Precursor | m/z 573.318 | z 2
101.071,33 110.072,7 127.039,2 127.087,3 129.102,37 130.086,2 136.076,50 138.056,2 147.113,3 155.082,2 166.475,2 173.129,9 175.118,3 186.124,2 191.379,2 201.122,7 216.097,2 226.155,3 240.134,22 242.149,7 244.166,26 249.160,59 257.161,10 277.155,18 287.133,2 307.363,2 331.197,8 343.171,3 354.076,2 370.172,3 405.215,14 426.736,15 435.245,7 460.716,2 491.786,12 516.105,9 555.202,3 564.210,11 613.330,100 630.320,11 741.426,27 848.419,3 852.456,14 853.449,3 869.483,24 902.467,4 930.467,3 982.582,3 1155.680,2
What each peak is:
101.071: Q immonium
127.087: PG-CO internal
129.102: y1-H2O
130.086: y1-NH3
136.076: Y immonium
147.113: y1
155.082: PG internal
216.097: QS internal
226.155: y2-H2O
242.149: LQ internal
244.166: y2
249.160: a2
257.161: QK internal
277.155: b2
331.197: y3
370.172: PGQS internal
405.215: b3
426.736: y8-NH3^2
435.245: y8^2
491.786: y9^2
613.330: y6
741.426: y7
852.456: y8-NH3
869.483: y8
902.467: b8
Proposed sequence: YLQKPGQSPK
Posterior probability: 0.99
Formula: C52H84N14O15
Calculated monoisotopic mass: 1144.6241 Da
Bonds covered: 7 of 9

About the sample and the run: Species sampled: Mus musculus. Enzyme used for proteolysis: trypsin. For these measurements the instrument was Q Exactive.